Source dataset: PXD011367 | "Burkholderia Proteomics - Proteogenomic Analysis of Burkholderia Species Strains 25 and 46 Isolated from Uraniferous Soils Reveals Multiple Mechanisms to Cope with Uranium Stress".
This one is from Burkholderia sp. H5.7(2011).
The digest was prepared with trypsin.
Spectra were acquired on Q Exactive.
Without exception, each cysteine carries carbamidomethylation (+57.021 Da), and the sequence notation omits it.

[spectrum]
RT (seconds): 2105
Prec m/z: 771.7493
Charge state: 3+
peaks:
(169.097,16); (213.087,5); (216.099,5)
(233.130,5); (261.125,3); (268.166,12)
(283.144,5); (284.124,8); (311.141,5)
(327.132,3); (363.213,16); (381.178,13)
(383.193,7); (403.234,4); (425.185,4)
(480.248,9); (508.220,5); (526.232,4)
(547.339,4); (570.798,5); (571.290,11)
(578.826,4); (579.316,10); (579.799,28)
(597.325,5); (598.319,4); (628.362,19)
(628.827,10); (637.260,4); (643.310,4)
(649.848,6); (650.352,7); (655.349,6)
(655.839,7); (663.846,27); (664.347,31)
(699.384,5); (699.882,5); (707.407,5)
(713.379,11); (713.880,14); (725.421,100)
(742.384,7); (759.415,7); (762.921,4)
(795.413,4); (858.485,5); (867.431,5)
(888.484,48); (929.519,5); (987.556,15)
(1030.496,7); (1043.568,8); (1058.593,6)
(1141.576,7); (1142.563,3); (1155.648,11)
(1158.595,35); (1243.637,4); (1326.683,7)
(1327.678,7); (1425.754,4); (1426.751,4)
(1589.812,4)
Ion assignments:
y6: 628.362
y7 +P: 725.421
y7++: 363.213
y8 +Y: 888.484
y9 +V: 987.556
y10 +A: 1058.593
y11 +P: 1155.648
b4: 547.339
b6 +PD: 759.415
b7 +V: 858.485
b8 +A: 929.519
b9 +N: 1043.568
b10 +D: 1158.595
b10++: 579.799
b12 +PA: 1326.683
b12++: 663.846
b13 +V: 1425.754
b13++: 713.379
y7-H2O: 707.407
b6-NH3: 742.384
b10-NH3: 1141.576
b10-H2O++: 570.798
b10-NH3++: 571.290
PA internal: 169.097
PD internal: 213.087
YP-CO internal: 233.130
YP internal: 261.125
PAV internal: 268.166
DPA internal: 284.124
NDP internal: 327.132
PPAD internal: 381.178
PDVA internal: 383.193
PPADV internal: 480.248
PPADVV internal: 579.316
b12++ isotope: 664.347
b13++ isotope: 713.880
b12 isotope: 1327.678
b13 isotope: 1426.751
Top candidate: KYVRPDVANDPAVYPPADVVK
Chance of being right: 99%
PTMs: none
Theoretical neutral mass: 2312.2165 Da
Matched intensity: 81%
Bonds covered: 11 of 20
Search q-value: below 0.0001
Observed mass: 2312.226 Da